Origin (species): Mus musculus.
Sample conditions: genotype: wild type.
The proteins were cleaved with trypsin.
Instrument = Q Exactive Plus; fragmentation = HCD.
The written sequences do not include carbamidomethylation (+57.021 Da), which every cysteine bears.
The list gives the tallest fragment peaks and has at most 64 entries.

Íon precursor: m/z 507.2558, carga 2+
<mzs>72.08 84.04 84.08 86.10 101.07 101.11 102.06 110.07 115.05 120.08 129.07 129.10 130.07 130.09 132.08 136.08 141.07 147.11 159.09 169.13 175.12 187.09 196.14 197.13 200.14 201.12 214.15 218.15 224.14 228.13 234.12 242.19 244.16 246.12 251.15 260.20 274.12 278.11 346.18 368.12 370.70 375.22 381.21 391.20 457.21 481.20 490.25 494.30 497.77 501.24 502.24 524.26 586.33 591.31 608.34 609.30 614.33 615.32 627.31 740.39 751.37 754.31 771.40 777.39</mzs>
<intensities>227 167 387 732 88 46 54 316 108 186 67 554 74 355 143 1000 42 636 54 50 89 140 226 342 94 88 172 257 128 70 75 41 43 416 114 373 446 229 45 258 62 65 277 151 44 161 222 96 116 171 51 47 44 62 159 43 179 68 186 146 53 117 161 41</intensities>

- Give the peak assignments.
  86.10 imm. L/I, 147.11 y1, 129.10 y1-H2O, 274.12 b2, 246.12 a2, 84.08 imm. K-NH3, 260.20 y2, 130.09 y1-NH3, 110.07 imm. H, 368.12 internal HN[Deamidated]D, 490.25 y4, 627.31 y5, 481.20 internal LHN[Deamidated]D, 740.39 y6, 754.31 b6, 375.22 y3, 370.70 y6²⁺, 159.09 imm. W, 524.26 b4, 101.11 imm. K, 609.30 y5-H2O, 242.19 y2-H2O

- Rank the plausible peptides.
  SWLHN[Deamidated]DLK [99%]

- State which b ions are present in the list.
  b2, b4 and b6.

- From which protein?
  NADH-ubiquinone oxidoreductase 75 kDa subunit, mitochondrial (Ndufs1, Q91VD9), residues 421 to 428.

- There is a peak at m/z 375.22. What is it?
  Assignment for m/z 375.22: y3, i.e. the last 3 residues (DLK), charge 1+.